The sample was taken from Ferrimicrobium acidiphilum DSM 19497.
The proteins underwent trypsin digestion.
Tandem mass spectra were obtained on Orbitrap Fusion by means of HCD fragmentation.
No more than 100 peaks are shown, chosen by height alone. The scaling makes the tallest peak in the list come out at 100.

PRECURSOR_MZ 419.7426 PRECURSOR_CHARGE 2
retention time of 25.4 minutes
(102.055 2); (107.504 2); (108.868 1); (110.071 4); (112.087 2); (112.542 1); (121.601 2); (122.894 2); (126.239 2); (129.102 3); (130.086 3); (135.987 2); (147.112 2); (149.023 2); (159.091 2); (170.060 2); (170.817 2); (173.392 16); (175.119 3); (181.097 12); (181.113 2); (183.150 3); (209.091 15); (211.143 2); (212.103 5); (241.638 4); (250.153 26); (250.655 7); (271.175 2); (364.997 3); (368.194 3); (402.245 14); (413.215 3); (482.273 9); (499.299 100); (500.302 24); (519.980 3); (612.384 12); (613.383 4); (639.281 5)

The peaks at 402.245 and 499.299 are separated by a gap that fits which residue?
That is a gap of 97.054, so it matches proline (P) (residue mass 97.053).

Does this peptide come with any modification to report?
The answer is no.

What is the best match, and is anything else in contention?
EPIPNLR 98%

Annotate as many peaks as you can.
102.055: a1; 112.087: immonium R-NH3; 175.119: y1; 183.150: internal PI-CO; 209.091: b2-H2O; 211.143: internal PI; 212.103: internal PN; 241.638: y4-NH3(2+); 250.153: y4(2+); 250.655: y4(2+)+i; 271.175: y2-NH3; 402.245: y3; 482.273: y4-NH3; 499.299: y4; 500.302: y4+i; 612.384: y5; 613.383: y5+i

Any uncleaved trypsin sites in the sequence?
The peptide contains none.

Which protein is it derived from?
Ornithine carbamoyltransferase (argF, A0A0D8FQV4), residues 226 to 232.